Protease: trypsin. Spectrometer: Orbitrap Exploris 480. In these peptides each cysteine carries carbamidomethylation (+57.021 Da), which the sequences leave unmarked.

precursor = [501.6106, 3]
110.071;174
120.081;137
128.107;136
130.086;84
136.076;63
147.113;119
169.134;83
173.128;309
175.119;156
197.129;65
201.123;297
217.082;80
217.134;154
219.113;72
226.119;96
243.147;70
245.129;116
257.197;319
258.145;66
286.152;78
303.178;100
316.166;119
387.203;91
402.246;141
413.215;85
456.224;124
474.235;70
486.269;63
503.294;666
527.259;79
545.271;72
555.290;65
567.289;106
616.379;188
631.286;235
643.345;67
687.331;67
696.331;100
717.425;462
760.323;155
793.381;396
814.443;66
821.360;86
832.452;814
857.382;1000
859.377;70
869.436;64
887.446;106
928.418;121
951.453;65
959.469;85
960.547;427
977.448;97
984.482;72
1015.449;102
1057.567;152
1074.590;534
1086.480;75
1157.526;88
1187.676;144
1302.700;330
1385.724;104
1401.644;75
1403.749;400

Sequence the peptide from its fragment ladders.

A precursor at m/z 501.6106 with charge 3+ means a neutral mass of 1501.810 Da.

y ions in order from the C-terminus, measured from water plus a proton (19.018):
y1 175.119: +156.101 = R
y2 303.178: +128.059 = Q
y3 402.246: +99.068 = V
y4 503.294: +101.048 = T
y5 616.379: +113.085 = L/I
y6 717.425: +101.046 = T
y7 832.452: +115.027 = D
y8 960.547: +128.095 = K
y9 1074.590: +114.043 = N
y10 1187.676: +113.086 = L/I
y11 1302.700: +115.024 = D
y12 1403.749: +101.049 = T
From the last y ion to the whole peptide (MH+): 99.07 = V

The b ions, taken from the N-terminus, build up from a proton (1.007):
b2 201.123: +200.116 = possibly L/I + S, or T + V
b 887.446: +686.323 = an unread stretch

The matched sequence, VTDINKDTITVQR, has a theoretical mass of 1501.810 Da. These steps cannot tell L from I.

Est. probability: 99%
Peak labels: 173.128 = a2, 175.119 = y1, 201.123 = b2, 217.082 = internal TD, 243.147 = y4-H2O 2+, 286.152 = y2-NH3, 303.178 = y2, 402.246 = y3, 486.269 = y4-NH3, 503.294 = y4, 616.379 = y5, 643.345 = y11-NH3 2+, 717.425 = y6, 814.443 = y7-H2O, 832.452 = y7, 869.436 = b8-H2O, 887.446 = b8, 960.547 = y8, 1057.567 = y9-NH3, 1074.590 = y9, 1187.676 = y10, 1302.700 = y11, 1403.749 = y12
Another precursor seems to contribute: VPFAASAPEAM[+15.9949]HEK (3+), giving 147.113 = y1, 197.129 = b2, 413.215 = y3, 631.286 = y5, 857.382 = y7, 928.418 = y8, 1015.449 = y9, 1157.526 = y11, 1401.644 = y13